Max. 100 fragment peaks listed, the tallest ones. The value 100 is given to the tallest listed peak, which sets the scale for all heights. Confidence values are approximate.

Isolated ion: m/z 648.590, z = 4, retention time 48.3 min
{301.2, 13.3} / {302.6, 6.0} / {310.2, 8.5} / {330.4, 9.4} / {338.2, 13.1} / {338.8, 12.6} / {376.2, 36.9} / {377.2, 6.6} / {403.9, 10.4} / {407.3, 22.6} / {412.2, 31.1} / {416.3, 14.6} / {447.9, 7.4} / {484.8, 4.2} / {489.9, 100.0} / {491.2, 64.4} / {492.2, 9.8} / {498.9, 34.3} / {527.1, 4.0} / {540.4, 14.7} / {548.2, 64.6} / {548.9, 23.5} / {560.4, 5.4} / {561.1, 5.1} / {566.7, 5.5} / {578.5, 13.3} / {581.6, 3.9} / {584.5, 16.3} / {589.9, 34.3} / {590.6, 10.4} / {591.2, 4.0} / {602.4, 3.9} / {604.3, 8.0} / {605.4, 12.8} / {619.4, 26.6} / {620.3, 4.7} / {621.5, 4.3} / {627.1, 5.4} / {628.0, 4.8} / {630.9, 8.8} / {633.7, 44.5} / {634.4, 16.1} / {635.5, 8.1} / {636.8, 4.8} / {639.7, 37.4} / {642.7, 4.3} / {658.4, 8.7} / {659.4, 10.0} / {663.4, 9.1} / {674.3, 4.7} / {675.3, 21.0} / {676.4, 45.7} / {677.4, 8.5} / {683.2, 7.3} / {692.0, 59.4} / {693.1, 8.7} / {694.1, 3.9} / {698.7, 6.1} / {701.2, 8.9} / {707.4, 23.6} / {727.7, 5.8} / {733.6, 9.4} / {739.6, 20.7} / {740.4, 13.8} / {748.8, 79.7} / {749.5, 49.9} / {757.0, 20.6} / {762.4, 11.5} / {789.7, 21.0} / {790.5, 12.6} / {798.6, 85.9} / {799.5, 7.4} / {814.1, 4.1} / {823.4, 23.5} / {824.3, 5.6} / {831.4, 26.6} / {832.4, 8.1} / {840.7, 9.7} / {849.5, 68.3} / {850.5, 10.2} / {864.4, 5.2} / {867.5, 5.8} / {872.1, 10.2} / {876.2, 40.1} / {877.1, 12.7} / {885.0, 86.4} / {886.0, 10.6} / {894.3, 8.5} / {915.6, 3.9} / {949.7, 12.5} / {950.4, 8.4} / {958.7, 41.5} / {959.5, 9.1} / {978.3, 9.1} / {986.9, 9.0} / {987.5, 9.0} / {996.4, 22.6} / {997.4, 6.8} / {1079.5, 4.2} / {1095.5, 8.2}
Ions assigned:
310.2: y3 2+
376.2: y1
412.2: y5 2+
491.2: y2 or b2
540.4: y8 2+
589.9: y9 2+
602.4: y3-NH3
604.3: b3
619.4: y3
620.3: y3 M+1
633.7: b10 2+
663.4: y10 2+
675.3: b4
676.4: y4
677.4: y4 M+1
692.0: y11 2+
707.4: b11 2+
748.8: y12 2+
757.0: b12 2+
762.4: b5
798.6: y13 2+
814.1: b13 2+
823.4: y5
824.3: y5 M+1
831.4: b6-H2O
849.5: b14 2+
872.1: y14 2+
885.0: b15 2+
915.6: y15 2+
958.7: b16 2+
986.9: b17 2+
996.4: b7
997.4: b7 M+1
1079.5: y8
1095.5: b8
Likeliest peptide: [+229.1629]-M[+15.9949]NLASSFVNGFVNAAFGQDK[+229.1629]
Posterior probability: 0.99
Runners-up: none
Modifications: a TMT 6/10/11-plex tag on the N-terminus, oxidation on M1 and a TMT 6/10/11-plex tag on K20
Theoretical neutral mass: 2590.3256 Da
Share of listed intensity explained: 52%
Cleavages seen: 16 of 19
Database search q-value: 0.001
Source protein: 26S proteasome non-ATPase regulatory subunit 2 (PSMD2, Q13200)
Protein positions: 370-389
Measured neutral mass: 2590.331 Da
Residues the ladder does not order: M1-L3, Q18-D19

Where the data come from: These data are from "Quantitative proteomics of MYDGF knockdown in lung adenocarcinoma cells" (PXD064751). Organism of origin: Homo sapiens. Cleavage enzyme: trypsin. Instrument and fragmentation method: Orbitrap Fusion Lumos, CID. Expect fragment mass errors of up to 0.5 m/z.